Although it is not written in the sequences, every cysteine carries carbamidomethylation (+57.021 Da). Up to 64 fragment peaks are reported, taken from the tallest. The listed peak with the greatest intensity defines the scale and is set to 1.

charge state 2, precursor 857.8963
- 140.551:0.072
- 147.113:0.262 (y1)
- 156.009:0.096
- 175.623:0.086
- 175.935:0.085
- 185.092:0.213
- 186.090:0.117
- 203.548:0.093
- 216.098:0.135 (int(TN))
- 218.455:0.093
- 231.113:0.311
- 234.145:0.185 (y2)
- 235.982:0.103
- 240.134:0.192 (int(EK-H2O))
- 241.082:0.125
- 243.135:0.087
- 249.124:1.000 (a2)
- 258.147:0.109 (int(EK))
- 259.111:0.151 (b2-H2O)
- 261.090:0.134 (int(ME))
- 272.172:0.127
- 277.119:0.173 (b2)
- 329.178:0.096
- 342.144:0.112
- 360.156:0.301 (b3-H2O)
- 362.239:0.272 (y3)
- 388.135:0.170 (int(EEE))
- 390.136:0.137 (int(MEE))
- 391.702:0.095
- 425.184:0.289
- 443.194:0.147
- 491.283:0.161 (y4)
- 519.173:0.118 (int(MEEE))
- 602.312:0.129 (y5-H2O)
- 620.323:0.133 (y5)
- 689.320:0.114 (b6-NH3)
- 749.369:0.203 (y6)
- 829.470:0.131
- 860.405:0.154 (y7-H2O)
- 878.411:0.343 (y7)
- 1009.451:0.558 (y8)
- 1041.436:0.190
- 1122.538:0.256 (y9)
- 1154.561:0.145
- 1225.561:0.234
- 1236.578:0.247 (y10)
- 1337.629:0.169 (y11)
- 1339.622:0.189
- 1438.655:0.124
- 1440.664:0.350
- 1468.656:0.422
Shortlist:
1) EFTTNLMEEEEKSK 99%
Elemental formula: C72H115N17O29S
Precursor mass error: +0.8 ppm
Share of listed intensity explained: 58%
From protein: Myosin-9 (Myh9, Q8VDD5)
Position in protein: 1003-1016
Specificity: one end was not made by the enzyme
Order not fixed by the main ion series: E1-F2

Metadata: Species in the dataset: Homo sapiens and Mus musculus. Anti-WSB2 or IgG immunoprecipitation with Protein A Dynabeads, SDS elution, SDS-PAGE, in-gel reduction, alkylation and trypsin digestion, C18 StageTip cleanup; Orbitrap Fusion Lumos HCD, label-free quantification. Sample details: material: testis lysate; treatment: control IgG pull-down. Digestion: trypsin. Note that the instrument was Orbitrap Fusion Lumos. These are deconvoluted peaks, so an ion of higher charge, the precursor included, can appear at its 1+ m/z.